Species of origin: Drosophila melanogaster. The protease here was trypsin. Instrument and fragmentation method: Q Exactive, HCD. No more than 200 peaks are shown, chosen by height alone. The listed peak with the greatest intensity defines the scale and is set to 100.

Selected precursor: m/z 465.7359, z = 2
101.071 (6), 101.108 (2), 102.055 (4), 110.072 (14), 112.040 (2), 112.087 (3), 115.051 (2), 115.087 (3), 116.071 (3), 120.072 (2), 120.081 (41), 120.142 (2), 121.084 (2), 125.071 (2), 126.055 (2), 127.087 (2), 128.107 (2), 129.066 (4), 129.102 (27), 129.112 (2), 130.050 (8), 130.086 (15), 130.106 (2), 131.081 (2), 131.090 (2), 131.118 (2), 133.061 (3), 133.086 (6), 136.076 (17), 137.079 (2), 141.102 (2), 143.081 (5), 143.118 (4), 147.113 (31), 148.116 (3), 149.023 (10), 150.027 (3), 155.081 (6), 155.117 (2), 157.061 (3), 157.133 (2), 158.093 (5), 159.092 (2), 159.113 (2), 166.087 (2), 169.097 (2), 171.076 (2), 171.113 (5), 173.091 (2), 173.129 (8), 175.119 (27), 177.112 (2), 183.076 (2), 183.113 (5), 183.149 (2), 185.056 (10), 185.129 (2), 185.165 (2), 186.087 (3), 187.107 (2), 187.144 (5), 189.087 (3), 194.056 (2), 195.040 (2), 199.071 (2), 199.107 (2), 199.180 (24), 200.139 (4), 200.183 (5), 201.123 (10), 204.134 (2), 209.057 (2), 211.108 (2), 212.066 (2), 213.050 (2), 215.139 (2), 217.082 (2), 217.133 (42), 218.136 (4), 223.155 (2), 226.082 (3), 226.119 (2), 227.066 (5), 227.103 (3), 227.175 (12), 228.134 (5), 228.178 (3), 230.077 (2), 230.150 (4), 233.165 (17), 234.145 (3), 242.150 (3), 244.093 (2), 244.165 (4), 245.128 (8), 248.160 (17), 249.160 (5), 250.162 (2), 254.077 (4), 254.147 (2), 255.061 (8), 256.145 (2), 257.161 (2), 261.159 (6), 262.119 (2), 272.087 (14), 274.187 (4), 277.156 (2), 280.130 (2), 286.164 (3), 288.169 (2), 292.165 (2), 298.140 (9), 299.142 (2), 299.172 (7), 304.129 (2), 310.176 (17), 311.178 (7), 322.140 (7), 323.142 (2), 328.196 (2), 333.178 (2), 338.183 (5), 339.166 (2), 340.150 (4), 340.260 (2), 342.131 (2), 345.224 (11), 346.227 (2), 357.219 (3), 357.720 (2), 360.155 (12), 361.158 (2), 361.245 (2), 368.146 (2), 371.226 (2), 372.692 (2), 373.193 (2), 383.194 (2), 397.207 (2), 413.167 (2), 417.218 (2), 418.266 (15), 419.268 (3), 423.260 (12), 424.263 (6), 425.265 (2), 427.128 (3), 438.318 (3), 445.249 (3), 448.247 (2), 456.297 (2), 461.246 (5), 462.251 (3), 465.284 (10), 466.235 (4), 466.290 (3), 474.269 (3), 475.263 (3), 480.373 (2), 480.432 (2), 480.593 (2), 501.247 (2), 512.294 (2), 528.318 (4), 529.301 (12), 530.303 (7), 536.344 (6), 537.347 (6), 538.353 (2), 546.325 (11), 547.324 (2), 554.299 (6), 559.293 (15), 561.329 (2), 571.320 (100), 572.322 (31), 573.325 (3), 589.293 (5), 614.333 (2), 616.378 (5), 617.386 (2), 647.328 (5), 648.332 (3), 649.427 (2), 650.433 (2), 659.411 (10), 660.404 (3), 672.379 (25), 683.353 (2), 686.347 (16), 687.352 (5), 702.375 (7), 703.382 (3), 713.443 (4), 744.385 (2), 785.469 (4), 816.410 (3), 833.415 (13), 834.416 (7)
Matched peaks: 175.119 (y(1) +R), 274.187 (y(2) +V), 345.224 (y(3) +A), 474.269 (y(4) +E), 571.320 (y(5) +P), 286.164 (y(5)++), 686.347 (y(6) +D), 833.415 (y(7) +F), 245.128 (b(2) +PF), 360.155 (b(3) +D), 158.093 (y(1)-NH3), 257.161 (y(2)-NH3), 328.196 (y(3)-NH3), 277.156 (y(5)-H2O++), 217.133 (a(2)), 280.130 (int(PEA-H2O)), 298.140 (int(PEA)), 342.131 (int(DPE)), 397.207 (int(PEAV)), 413.167 (int(DPEA)), 102.055 (imm E), 112.087 (imm R-NH3), 120.081 (imm F), 129.112 (imm R), 121.084 (imm F 13C), 218.136 (a(2) 13C), 299.142 (int(PEA) 13C), 346.227 (y(3) 13C), 361.158 (b(3) 13C), 572.322 (y(5) 13C), 573.325 (y(5) 13C2), 687.352 (y(6) 13C), 834.416 (y(7) 13C)
Peptide matches:
1. PFDPEAVR (prob. 99%)
Theoretical neutral mass: 929.4607 Da
Mass error: -3.7 ppm
Backbone bonds with an ion: 7 of 7
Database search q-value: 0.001
Stretches of unproven order: none